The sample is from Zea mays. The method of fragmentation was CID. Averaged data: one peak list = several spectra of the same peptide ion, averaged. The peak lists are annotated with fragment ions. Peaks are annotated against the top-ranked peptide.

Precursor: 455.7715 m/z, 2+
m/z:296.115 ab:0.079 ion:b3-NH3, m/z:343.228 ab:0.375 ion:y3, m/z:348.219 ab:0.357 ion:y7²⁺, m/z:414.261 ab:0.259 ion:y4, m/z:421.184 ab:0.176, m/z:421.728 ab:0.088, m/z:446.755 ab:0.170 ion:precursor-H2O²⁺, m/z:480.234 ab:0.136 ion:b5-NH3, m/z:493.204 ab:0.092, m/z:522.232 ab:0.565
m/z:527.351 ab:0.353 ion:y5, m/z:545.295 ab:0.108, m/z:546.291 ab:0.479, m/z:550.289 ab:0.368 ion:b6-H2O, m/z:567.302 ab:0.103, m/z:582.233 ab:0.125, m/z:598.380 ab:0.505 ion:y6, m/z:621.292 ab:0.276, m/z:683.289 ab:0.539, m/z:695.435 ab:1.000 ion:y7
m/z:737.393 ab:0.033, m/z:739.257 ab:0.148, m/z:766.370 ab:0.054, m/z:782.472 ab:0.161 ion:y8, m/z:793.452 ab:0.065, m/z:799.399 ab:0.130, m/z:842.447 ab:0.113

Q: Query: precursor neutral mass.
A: Computed: 909.528 Da. Method: (m/z − 1.00728) × 2.

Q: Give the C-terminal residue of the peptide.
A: Lysine, written K.

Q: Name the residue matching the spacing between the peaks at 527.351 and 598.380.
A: For a gap of 71.029, the match is alanine (A), with residue mass 71.037.

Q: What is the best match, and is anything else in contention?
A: QSPALAPVK
Posterior probability: 99%

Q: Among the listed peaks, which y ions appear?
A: y3, y4, y5, y6, y7 and y8.

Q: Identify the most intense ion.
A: m/z 695.435, ion y7, the last 7 residues (PALAPVK), charge 1+.